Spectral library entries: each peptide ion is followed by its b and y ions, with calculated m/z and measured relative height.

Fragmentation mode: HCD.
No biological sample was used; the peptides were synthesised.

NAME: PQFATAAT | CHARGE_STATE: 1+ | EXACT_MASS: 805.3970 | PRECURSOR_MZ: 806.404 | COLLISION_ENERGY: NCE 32
质荷比, 相对强度, 归属
226.119, 999, b2
373.187, 719, b3
444.224, 509, b4
545.272, 120, b5
581.293, 30, y6
616.309, 140, b6
687.346, 90, b7

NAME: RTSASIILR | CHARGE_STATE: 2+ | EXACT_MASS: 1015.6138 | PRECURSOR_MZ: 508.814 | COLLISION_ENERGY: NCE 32
质荷比, 相对强度, 归属
175.119, 999, y1
258.156, 20, b2
288.203, 50, y2
308.674, 20, b6²⁺
345.188, 20, b3
365.216, 40, b7²⁺
401.287, 30, y3
416.225, 10, b4
421.758, 20, b8²⁺
503.257, 140, b5
514.371, 40, y4
601.403, 60, y5
616.341, 450, b6
672.440, 70, y6
729.425, 450, b7
759.472, 220, y7
842.509, 360, b8
860.520, 380, y8

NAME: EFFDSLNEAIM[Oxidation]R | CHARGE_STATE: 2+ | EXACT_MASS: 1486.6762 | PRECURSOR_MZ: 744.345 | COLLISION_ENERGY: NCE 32
质荷比, 相对强度, 归属
175.119, 509, y1
277.118, 749, b2
322.154, 330, y2
435.238, 230, y3
506.276, 500, y4
539.214, 40, b4
606.290, 50, y10²⁺
635.318, 360, y5
749.361, 999, y6
862.445, 370, y7
949.477, 649, y8
1064.504, 599, y9
1211.573, 370, y10

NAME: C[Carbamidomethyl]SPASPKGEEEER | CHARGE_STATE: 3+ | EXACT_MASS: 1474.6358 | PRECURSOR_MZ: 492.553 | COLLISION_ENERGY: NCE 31
质荷比, 相对强度, 归属
175.119, 50, y1
248.070, 170, b2
304.162, 80, y2
433.204, 20, y3
438.707, 40, y7²⁺
487.233, 240, y8²⁺
522.227, 20, b10²⁺
530.749, 270, y9²⁺
562.247, 40, y4
566.267, 120, y10²⁺
614.794, 999, y11²⁺
658.310, 130, y12²⁺
691.289, 20, y5
748.311, 170, y6
876.406, 30, y7
973.458, 150, y8
1060.491, 40, y9
1131.528, 20, y10